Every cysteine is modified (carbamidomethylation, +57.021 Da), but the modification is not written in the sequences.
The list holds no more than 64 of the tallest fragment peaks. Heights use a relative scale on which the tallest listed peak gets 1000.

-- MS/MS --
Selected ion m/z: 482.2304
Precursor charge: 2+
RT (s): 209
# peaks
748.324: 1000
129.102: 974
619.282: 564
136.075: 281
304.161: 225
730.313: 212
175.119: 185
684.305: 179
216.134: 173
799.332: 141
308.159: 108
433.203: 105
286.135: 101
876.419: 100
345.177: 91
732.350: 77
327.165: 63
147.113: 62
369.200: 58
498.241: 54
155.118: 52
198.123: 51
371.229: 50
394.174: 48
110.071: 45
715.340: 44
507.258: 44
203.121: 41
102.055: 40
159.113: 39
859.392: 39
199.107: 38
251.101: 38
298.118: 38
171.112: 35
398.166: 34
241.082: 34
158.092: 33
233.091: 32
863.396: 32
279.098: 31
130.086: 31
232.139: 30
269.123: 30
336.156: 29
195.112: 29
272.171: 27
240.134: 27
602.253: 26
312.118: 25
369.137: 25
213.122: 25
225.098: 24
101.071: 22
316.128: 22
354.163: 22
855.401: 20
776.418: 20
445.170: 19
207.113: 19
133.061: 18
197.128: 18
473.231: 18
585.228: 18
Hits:
#1 SKEWEER: 99%
Formula: C41H62N12O15
Calculated mass: 962.4458 Da
Cleavages seen: 6 of 6
Order not fixed by the main ion series: none
Annotated peaks: 748.32 is y5, 619.28 is y4, 304.16 is y2, 730.31 is y5-H2O, 175.12 is y1, 216.13 is b2, 433.20 is y3, 876.42 is y6, 345.18 is b3, 327.17 is b3-H2O, 198.12 is b2-H2O, 102.06 is immonium E, 859.39 is y6-NH3, 199.11 is b2-NH3, 298.12 is EW-H2O internal, 158.09 is y1-NH3, 602.25 is y4-NH3, 316.13 is EW internal, 445.17 is EWE internal

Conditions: Cleaved with trypsin. Recorded on Orbitrap Fusion Lumos.